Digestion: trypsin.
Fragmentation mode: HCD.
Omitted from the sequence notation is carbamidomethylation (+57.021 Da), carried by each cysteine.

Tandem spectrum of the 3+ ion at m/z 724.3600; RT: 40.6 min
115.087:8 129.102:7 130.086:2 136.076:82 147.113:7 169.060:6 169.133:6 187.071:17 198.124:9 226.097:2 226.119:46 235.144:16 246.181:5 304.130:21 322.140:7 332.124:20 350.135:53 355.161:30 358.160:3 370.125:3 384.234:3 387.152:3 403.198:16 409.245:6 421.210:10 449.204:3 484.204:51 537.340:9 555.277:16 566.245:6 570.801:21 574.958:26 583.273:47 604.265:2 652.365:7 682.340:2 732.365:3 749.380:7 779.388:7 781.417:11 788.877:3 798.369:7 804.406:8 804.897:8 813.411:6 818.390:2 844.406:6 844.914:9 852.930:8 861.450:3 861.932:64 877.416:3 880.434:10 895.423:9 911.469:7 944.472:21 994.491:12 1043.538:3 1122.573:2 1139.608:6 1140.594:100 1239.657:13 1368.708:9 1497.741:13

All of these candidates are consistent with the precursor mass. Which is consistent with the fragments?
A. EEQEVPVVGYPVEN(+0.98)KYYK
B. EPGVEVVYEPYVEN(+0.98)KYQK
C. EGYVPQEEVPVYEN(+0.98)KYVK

C. Matches (b and y ions) = 3 for A, 2 for B and 20 for C.

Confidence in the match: 99%
Annotation: y1 (147.113); y2 (246.181); y3 (409.245); y4 (537.340); y5 (652.365); y6 (781.417); y7 (944.472); y8 (1043.538); y9 (1140.594); y9^2 (570.801); y10 (1239.657); y11 (1368.708); y12 (1497.741); y12^2 (749.380); y13^2 (813.411); y14^2 (861.932); y15^2 (911.469); b2 (187.071); b3 (350.135); b4 (449.204); y1-18 (129.102); y1-17 (130.086); y9-18 (1122.573); y13-18^2 (804.406); y13-17^2 (804.897); y14-18^2 (852.930); b2-18 (169.060); b3-18 (332.124); a3 (322.140); a4 (421.210); int(PQ-28) (198.124); int(PQ) (226.119); int(PQE) (355.161); int(EEV) (358.160); int(QEE) (387.152); int(PQEE) (484.204); int(PQEEV) (583.273); int(PVYEN(+0.98)) (604.265); imm Y (136.076)